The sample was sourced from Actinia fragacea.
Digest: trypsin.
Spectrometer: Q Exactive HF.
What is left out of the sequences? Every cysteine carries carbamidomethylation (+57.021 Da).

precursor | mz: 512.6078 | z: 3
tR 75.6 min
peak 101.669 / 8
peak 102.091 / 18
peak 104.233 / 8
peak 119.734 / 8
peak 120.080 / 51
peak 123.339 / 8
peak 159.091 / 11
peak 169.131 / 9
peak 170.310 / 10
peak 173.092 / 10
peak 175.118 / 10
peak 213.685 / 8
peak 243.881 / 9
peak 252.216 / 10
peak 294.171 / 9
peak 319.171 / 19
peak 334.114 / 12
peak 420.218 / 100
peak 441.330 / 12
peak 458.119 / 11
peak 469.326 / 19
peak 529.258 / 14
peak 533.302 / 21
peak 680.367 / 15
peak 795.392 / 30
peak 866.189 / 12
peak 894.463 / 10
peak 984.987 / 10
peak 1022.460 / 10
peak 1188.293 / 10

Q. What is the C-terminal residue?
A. Arginine, i.e. R.

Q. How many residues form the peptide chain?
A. Its length is 14 residues.

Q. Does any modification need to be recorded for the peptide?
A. No modification to report.

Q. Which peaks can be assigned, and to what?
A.
175.12,y_1
319.17,y_3
420.22,y_4
533.30,y_5
680.37,y_6
795.39,y_7
894.46,y_8
173.09,b_2
529.26,b_5
120.08,immonium F

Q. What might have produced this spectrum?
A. ATLNELVDFITSGR
Probability correct: 0.99